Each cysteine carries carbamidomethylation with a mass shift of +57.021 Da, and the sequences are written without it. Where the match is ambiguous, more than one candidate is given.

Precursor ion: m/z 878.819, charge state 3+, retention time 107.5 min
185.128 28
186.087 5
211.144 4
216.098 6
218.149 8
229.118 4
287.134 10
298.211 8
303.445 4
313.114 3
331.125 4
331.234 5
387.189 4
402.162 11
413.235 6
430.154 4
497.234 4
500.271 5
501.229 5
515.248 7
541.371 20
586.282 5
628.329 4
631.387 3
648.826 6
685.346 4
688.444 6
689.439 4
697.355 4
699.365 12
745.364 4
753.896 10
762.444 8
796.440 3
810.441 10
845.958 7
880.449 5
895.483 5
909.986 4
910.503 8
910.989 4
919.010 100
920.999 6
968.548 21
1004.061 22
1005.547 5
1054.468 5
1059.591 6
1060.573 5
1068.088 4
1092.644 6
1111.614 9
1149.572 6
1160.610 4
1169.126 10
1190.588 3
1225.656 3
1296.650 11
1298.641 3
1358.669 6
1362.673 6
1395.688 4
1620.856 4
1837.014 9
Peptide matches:
- ALLDSQAVPTDFQRPGHIFPLIAK (very high)
Formula: C122H192N32O33
Monoisotopic mass: 2633.4330 Da
Backbone bonds with an ion: 14 of 23
Residues whose order the peaks leave open: A1-L2, T10-D11, F12-R14, P15-I18, P20-L21, A23-K24
Explained peaks: 185.128 b2; 211.144 internal-PL; 216.098 internal-SQ; 218.149 y2; 229.118 internal-LD; 287.134 internal-SQA; 298.211 b3; 313.114 internal-DSQ-H2O; 331.125 internal-DSQ; 331.234 y3; 402.162 internal-DSQA; 413.235 b4; 500.271 b5; 541.371 y5; 628.329 b6; 688.444 y6; 699.365 b7; 745.364 internal-PTDFQR; 762.444 y13++; 895.483 b9; 910.503 y16-NH3++; 919.010 y16++; 968.548 y17++; 1004.061 y18++; 1068.088 y19++; 1092.644 y10; 1111.614 y20++; 1160.610 y21-NH3++; 1169.126 y21++; 1225.656 y22++; 1837.014 y16

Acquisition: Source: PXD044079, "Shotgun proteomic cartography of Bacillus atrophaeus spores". The sample material stems from Bacillus atrophaeus ATCC 9372. Sample conditions: strain: ATCC 9372; material: spores; extract: SDS-PAGE single band, trypsin digest. Digestion: trypsin. For these measurements the instrument was Q Exactive HF.